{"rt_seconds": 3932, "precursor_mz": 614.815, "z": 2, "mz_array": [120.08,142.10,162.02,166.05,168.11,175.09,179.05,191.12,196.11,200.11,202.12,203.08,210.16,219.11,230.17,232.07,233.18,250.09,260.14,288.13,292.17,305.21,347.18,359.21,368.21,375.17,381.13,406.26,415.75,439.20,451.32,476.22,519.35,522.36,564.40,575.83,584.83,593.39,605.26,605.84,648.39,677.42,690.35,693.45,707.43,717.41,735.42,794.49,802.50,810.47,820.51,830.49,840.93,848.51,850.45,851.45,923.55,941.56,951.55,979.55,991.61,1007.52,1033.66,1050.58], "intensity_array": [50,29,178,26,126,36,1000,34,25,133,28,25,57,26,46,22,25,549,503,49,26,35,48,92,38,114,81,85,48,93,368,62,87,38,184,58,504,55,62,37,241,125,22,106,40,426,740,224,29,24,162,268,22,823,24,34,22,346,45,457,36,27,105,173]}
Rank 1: (+304.21)-TLESIMAC(+57.02) [0.99]
Chemical formula: C45[13C]7H90N10[15N]2O17S2
Bond coverage: 7 of 7
From protein: Guanine nucleotide-binding protein G(q) subunit alpha (Gnaq, P21279)
Location: 2-9
Taxon: Mus musculus
Specificity: one end was not made by the enzyme
Order taken from the database: none
Peak labels: 175.09 (internal MA-CO), 179.05 (y1), 203.08 (internal MA), 232.07 (y2-H2O), 250.09 (y2), 305.21 (intact tag), 381.13 (y3), 406.26 (b1), 519.35 (b2), 648.39 (b3), 707.43 (a4), 717.41 (b4-H2O), 735.42 (b4), 820.51 (a5), 830.49 (b5-H2O), 848.51 (b5), 951.55 (a6), 979.55 (b6), 1050.58 (b7)

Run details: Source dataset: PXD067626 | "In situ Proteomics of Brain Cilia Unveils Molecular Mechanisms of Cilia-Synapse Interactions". Material from Mus musculus was analysed. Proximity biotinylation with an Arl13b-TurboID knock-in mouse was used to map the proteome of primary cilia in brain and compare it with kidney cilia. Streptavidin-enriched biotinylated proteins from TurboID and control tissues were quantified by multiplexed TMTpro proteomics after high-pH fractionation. The sample: extract: streptavidin-enriched biotinylated proteins; fraction: fraction 6. Digestion was done with trypsin. Ions fragmented via HCD.